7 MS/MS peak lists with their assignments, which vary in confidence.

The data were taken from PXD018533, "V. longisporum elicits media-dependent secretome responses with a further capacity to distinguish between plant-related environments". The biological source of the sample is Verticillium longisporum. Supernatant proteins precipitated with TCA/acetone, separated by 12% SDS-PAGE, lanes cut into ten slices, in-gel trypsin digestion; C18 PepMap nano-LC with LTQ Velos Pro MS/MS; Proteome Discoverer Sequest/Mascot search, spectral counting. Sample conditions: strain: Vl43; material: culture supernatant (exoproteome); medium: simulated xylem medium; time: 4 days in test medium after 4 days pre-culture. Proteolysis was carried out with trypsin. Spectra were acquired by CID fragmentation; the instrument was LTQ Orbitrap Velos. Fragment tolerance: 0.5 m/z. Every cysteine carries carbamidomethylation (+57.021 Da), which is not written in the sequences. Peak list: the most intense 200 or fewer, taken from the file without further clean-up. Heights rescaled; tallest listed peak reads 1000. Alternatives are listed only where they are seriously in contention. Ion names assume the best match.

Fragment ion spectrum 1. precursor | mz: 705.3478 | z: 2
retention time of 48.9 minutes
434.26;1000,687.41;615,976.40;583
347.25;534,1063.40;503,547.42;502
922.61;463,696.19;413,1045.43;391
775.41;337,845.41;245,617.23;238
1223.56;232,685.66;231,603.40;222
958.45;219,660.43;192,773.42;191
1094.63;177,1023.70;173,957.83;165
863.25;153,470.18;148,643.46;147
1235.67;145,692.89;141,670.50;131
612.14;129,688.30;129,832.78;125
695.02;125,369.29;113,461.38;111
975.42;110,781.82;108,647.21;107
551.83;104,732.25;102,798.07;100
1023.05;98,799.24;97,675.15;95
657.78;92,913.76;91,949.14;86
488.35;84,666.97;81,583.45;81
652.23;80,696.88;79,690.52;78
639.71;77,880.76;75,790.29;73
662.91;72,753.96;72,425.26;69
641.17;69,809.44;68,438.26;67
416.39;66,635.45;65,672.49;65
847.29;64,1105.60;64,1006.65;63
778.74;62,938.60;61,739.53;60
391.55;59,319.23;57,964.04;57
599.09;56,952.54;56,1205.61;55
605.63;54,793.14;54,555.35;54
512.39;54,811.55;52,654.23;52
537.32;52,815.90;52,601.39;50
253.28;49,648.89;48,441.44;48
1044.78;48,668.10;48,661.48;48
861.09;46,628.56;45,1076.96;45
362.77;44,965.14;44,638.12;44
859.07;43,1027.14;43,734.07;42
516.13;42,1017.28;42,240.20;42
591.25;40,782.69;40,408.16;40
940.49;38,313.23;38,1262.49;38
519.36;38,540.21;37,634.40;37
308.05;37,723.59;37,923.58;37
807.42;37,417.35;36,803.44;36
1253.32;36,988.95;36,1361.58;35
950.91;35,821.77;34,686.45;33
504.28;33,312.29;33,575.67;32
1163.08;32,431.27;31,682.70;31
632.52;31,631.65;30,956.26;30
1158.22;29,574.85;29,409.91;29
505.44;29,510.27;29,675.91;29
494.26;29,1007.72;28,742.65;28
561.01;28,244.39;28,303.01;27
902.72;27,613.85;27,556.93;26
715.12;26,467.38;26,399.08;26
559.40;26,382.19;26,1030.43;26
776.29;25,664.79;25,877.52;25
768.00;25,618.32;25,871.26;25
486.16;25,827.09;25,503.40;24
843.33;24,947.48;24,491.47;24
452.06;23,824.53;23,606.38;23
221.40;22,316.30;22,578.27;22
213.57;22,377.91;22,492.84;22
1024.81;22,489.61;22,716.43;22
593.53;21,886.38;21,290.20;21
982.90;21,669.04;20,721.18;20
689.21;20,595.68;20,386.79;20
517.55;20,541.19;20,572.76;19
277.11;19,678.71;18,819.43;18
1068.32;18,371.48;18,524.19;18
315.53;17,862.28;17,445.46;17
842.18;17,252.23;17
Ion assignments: 290.20 is y(2); 347.25 is y(3); 434.26 is y(4); 547.42 is y(5); 660.43 is y(6); 775.41 is y(7); 922.61 is y(8); 1023.70 is y(9); 1094.63 is y(10); 1223.56 is y(11); 316.30 is b(3); 488.35 is b(5); 635.45 is b(6); 976.40 is b(9); 1063.40 is b(10); 1235.67 is b(12); 643.46 is y(6)-NH3; 369.29 is b(4)-H2O; 470.18 is b(5)-H2O; 617.23 is b(6)-H2O; 732.25 is b(7)-H2O; 845.41 is b(8)-H2O; 958.45 is b(9)-H2O; 1045.43 is b(10)-H2O; 696.19 is p-H2O^2; 618.32 is b(6)-H2O M+1; 661.48 is y(6) M+1; 776.29 is y(7) M+1; 923.58 is y(8) M+1; 1024.81 is y(9) M+1
Call: SVEATFDILSGDR
ID confidence: 99%
Molecular formula: C60H96N16O23
Error: -1.7 ppm
Bonds covered: 11 of 12
Measured neutral mass: 1408.681 Da

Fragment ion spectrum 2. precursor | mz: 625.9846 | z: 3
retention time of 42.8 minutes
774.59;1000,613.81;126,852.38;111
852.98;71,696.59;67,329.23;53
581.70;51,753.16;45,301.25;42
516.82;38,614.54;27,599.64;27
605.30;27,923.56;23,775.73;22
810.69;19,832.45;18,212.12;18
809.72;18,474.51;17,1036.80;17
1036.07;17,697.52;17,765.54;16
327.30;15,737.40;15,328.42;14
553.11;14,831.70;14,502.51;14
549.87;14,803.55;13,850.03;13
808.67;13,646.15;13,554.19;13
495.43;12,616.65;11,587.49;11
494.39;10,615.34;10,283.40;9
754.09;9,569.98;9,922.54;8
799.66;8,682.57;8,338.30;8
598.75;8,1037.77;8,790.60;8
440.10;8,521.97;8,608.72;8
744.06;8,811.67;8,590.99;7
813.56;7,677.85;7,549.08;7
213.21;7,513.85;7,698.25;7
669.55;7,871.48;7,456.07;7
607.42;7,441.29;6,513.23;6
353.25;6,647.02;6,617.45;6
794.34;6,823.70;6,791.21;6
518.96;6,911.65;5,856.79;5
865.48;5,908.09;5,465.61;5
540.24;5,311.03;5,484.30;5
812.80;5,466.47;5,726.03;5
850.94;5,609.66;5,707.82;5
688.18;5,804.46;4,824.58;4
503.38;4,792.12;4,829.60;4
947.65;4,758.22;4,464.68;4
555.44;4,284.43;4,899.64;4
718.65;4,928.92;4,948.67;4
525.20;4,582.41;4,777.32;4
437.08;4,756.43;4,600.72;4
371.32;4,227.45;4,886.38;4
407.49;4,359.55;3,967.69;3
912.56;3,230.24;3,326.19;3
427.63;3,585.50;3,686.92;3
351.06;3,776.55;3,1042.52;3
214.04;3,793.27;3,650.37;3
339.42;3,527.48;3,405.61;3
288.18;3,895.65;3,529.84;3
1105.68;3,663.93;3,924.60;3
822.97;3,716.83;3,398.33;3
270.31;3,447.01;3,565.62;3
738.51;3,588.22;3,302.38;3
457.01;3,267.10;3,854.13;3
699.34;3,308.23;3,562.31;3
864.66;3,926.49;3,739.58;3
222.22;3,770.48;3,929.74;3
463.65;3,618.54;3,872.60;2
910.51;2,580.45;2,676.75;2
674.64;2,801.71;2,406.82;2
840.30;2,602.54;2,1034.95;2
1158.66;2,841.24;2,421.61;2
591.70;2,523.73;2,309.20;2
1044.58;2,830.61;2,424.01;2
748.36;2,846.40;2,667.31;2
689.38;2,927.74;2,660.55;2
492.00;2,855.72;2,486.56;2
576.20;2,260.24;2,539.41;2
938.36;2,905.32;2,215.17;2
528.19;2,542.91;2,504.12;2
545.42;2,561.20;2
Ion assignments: 774.59 is y(13)^2; 516.82 is y(13)^3; 852.38 is y(15)^2; 329.23 is b(4)
Call: ATGVPSSFSPVVHWYNK
ID confidence: 80%
Other possibilities: something else, probability 20%
Measured neutral mass: 1874.932 Da

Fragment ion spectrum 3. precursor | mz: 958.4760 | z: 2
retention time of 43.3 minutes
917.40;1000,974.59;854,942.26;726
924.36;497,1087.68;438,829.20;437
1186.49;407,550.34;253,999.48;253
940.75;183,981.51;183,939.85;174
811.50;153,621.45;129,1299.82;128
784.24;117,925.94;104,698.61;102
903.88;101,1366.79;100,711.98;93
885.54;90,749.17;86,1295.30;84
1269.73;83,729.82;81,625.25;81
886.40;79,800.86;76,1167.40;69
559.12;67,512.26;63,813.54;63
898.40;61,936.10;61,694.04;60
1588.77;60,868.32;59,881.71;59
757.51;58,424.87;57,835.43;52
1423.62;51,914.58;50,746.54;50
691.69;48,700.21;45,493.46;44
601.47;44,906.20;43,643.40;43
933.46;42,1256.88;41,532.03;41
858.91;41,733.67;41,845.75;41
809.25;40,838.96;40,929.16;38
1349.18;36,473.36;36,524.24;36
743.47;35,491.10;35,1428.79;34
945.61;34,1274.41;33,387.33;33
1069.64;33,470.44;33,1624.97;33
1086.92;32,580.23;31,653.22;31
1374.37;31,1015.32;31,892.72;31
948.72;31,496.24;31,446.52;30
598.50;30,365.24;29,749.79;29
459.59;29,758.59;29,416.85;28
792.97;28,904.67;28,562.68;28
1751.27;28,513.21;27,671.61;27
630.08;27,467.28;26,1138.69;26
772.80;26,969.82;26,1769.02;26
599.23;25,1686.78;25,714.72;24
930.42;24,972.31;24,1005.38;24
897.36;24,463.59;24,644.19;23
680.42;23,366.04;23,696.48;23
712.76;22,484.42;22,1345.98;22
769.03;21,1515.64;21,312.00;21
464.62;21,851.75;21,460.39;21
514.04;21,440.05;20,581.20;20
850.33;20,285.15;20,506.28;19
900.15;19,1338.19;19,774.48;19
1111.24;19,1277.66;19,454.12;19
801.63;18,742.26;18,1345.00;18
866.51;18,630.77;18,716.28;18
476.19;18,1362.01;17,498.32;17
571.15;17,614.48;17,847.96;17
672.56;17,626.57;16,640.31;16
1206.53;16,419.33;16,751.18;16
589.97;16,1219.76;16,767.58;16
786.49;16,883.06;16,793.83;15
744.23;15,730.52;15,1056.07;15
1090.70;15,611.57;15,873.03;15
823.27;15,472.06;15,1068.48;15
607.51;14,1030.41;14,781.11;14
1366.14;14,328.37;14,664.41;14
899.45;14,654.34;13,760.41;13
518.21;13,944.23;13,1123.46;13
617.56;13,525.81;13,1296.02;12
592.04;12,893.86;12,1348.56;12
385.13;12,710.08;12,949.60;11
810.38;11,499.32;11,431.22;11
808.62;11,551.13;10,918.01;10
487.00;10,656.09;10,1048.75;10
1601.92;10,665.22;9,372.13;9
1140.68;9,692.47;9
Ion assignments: 550.34 is y(5); 621.45 is y(6); 749.17 is y(8); 917.40 is y(10); 974.59 is y(11); 1087.68 is y(12); 1186.49 is y(13); 1299.82 is y(14); 1428.79 is y(15); 1515.64 is y(16); 829.20 is b(8); 942.26 is b(9); 999.48 is b(10); 1366.79 is b(15); 1423.62 is b(16); 599.23 is b(6)-H2O; 811.50 is b(8)-H2O; 924.36 is b(9)-H2O; 981.51 is b(10)-H2O; 914.58 is a(9)
Call: EGITSEIVLGPAGAAGCDAK
ID confidence: 99%
Molecular formula: C80H134N22O30S
Error: +0.9 ppm
Bonds covered: 11 of 19
Measured neutral mass: 1914.937 Da

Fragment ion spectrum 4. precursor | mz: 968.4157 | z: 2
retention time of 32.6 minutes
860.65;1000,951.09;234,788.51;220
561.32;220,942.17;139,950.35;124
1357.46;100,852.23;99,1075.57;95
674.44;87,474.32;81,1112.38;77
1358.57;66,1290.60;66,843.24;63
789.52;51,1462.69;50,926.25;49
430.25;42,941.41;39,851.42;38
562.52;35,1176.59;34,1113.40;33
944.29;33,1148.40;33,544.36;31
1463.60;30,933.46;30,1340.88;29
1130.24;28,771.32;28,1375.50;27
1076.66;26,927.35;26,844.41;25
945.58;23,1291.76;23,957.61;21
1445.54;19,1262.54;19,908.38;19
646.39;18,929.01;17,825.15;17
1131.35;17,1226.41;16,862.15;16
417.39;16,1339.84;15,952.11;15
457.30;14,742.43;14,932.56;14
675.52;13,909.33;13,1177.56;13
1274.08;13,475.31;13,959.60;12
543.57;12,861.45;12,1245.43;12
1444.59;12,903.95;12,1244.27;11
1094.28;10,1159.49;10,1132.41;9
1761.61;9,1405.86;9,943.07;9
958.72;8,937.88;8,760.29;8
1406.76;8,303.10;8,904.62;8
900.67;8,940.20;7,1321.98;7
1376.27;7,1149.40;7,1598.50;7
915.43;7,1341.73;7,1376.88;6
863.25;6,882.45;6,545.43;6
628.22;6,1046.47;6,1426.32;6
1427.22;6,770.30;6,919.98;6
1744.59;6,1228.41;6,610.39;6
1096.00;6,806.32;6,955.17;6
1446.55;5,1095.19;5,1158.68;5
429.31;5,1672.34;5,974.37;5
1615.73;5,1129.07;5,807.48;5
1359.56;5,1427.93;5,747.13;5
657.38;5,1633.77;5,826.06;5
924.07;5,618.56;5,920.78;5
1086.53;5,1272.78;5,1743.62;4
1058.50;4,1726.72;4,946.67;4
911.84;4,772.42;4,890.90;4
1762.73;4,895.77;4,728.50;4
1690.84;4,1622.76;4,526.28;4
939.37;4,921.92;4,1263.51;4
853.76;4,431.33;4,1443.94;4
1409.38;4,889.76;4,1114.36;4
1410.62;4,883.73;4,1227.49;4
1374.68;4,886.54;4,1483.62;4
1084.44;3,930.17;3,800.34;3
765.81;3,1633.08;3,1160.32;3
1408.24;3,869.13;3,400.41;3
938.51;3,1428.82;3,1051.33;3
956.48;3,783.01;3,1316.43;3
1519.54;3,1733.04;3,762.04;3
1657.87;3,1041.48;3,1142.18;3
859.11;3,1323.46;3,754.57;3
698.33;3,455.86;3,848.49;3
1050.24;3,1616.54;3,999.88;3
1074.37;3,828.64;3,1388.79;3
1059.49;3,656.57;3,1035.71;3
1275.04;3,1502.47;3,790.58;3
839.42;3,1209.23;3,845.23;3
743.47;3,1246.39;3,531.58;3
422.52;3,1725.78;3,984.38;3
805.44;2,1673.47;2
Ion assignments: 561.32 is y(6); 674.44 is y(7); 788.51 is y(8); 1075.57 is y(10); 1176.59 is y(11); 1290.60 is y(12); 860.65 is y(16)^2; 1148.40 is b(10); 1375.50 is b(12); 544.36 is y(6)-NH3; 957.61 is y(9)-NH3; 851.42 is y(16)-H2O^2; 843.24 is b(8)-H2O; 944.29 is b(9)-H2O; 1357.46 is b(12)-H2O; 474.32 is y(5) or b(4); 545.43 is y(6)-NH3 M+1; 562.52 is y(6) M+1; 675.52 is y(7) M+1; 789.52 is y(8) M+1; 958.72 is y(9)-NH3 M+1; 1076.66 is y(10) M+1; 1149.40 is b(10) M+1; 1177.56 is y(11) M+1; 1291.76 is y(12) M+1
Call: ESPCGDNTTWNLSGNGAR
ID confidence: 99%
Molecular formula: C77H118N26O31S
Error: -0.4 ppm
Bonds covered: 7 of 17
Measured neutral mass: 1934.817 Da

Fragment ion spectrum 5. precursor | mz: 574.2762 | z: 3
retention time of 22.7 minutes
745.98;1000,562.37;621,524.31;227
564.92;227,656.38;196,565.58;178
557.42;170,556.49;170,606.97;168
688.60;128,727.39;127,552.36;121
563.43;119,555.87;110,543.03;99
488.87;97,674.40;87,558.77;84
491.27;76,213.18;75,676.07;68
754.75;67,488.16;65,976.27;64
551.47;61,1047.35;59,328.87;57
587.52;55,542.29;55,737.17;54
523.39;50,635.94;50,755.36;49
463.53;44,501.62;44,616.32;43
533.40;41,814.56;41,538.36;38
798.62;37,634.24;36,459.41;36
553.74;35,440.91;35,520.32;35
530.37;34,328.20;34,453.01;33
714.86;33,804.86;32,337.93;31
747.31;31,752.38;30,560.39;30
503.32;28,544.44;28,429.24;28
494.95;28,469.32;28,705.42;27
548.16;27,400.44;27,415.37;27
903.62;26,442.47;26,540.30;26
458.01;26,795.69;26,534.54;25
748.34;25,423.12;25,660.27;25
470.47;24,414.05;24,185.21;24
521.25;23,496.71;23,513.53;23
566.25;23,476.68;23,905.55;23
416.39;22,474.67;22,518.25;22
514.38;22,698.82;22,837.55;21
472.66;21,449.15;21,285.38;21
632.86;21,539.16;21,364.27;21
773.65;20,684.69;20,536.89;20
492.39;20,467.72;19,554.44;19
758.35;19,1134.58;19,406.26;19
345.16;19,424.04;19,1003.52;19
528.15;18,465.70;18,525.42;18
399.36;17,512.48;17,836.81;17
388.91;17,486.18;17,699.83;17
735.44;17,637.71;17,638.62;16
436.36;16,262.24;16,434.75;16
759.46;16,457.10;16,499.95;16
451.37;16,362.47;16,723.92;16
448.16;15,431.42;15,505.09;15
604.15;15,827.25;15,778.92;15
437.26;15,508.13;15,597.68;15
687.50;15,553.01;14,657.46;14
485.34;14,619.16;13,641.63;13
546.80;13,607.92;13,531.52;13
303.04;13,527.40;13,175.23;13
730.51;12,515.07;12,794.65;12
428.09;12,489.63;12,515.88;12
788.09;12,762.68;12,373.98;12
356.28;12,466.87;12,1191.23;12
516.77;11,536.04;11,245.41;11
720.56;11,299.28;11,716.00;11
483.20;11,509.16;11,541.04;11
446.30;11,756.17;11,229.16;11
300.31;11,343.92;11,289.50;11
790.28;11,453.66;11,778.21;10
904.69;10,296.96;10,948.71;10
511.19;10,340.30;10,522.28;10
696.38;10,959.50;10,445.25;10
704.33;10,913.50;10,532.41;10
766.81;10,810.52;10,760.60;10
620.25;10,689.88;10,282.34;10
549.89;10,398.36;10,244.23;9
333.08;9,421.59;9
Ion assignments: 429.24 is y(4); 530.37 is y(5); 674.40 is y(7); 213.18 is b(2); 328.20 is b(3); 491.27 is b(4); 562.37 is b(5); 905.55 is b(9); 488.87 is b(10)^2; 1047.35 is b(11); 524.31 is b(11)^2; 656.38 is y(7)-H2O; 727.39 is y(8)-H2O; 543.03 is y(12)-H2O^2; 606.97 is y(14)-H2O^2; 688.60 is y(15)-H2O^2; 745.98 is y(16)-H2O^2; 558.77 is b(12)-H2O^2; 185.21 is a(2); 492.39 is b(4) M+1; 531.52 is y(5) M+1; 563.43 is b(5) M+1; 657.46 is y(7)-H2O M+1
Call: IVDYAGGNDAASGTPNAK
ID confidence: 99%
Molecular formula: C72H113N21O28
Error: +0.2 ppm
Bonds covered: 9 of 17
Protein's organism: Verticillium longisporum
Measured neutral mass: 1719.807 Da

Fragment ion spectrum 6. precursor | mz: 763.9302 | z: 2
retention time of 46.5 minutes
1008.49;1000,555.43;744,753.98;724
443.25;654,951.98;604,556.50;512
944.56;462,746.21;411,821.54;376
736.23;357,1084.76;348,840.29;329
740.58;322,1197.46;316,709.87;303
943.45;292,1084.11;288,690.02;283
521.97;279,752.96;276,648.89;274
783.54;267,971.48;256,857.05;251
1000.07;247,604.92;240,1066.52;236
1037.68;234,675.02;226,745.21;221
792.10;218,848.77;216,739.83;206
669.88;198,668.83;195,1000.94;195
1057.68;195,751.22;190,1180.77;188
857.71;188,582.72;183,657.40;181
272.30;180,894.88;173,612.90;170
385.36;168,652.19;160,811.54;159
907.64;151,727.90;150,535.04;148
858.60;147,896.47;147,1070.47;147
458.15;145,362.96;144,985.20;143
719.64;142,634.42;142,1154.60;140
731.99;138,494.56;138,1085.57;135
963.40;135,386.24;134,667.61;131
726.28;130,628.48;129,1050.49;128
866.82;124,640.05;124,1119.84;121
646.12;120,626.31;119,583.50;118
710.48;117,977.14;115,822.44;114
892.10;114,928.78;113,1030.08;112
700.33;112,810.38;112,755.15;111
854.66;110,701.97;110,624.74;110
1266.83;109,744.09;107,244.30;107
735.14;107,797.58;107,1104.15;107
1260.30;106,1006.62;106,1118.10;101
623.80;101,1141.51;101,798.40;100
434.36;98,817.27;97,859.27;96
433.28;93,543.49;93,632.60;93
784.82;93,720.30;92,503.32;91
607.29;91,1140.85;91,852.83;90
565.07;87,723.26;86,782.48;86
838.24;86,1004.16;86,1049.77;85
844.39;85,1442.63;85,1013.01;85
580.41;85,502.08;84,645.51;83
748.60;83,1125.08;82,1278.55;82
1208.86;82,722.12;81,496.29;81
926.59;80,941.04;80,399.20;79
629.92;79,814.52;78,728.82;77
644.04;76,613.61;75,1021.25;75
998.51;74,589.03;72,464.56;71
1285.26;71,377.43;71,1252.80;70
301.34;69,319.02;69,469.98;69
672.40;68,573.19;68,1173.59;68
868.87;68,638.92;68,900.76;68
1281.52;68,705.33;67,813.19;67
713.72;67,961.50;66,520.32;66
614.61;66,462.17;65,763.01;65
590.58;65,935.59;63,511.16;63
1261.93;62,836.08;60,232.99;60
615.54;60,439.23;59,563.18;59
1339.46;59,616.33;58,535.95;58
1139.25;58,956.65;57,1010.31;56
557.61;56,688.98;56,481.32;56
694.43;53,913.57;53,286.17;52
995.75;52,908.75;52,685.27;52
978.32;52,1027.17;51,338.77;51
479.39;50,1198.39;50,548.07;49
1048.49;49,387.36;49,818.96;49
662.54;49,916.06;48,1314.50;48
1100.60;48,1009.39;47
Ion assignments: 272.30 is y(2); 443.25 is y(5); 857.71 is y(9); 944.56 is y(10); 1057.68 is y(11); 399.20 is b(4); 971.48 is b(10); 1084.76 is b(11); 1180.77 is b(13)-H2O; 555.43 is a(6); 1085.57 is b(11) M+1
Call: IVGEALSSTILGGGPR
ID confidence: 99%
Molecular formula: C66H115N19O22
Error: -0.4 ppm
Bonds covered: 7 of 15
Measured neutral mass: 1525.846 Da

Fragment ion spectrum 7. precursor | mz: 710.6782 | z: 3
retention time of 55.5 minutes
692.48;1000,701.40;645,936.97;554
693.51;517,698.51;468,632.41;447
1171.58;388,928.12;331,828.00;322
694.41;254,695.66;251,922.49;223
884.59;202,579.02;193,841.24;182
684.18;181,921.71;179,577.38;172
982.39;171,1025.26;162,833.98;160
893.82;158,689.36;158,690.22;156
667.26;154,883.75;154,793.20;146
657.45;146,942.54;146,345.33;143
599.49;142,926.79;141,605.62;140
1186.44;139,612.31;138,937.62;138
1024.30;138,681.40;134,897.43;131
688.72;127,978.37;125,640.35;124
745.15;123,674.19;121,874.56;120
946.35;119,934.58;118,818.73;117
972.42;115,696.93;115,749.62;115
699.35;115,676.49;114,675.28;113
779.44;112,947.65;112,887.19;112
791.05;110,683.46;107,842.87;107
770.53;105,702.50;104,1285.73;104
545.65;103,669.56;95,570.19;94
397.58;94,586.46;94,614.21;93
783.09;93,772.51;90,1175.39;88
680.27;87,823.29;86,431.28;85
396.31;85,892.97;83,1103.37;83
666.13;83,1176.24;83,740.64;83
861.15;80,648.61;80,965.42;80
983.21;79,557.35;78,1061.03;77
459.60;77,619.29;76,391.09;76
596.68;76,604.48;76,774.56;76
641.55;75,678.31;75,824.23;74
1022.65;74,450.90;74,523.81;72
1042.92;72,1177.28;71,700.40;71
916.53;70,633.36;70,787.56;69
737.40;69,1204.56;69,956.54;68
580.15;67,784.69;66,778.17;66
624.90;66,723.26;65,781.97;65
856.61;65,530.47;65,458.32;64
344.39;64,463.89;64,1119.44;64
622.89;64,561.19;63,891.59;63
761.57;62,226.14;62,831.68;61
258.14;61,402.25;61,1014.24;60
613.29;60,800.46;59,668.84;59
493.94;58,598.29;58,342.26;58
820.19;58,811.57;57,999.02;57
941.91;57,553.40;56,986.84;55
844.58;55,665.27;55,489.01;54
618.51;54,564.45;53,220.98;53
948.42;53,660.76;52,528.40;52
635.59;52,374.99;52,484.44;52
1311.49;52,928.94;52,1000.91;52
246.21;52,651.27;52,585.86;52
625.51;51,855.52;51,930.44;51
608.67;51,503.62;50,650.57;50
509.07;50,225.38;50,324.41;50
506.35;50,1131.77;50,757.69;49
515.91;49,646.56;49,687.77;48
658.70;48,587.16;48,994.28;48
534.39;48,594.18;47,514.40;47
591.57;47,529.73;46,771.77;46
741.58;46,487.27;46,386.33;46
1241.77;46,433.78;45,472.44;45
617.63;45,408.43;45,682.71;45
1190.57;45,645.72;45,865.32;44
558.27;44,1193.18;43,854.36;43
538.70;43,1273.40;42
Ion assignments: 345.33 is y(3); 458.32 is y(4); 632.41 is y(6); 779.44 is y(7); 936.97 is y(17)^2; 258.14 is b(3); 570.19 is b(6); 956.54 is b(10); 1103.37 is b(11); 1204.56 is b(12); 676.49 is b(13)^2; 978.37 is b(19)^2; 928.12 is y(17)-H2O^2; 828.00 is b(16)-H2O^2; 633.36 is y(6) M+1
Call: SGIPNTGDVDFTFM[Oxidation]SSLGLR
ID confidence: 99%
Molecular formula: C92H144N24O32S
Error: +1.3 ppm
Bonds covered: 10 of 19
Measured neutral mass: 2129.013 Da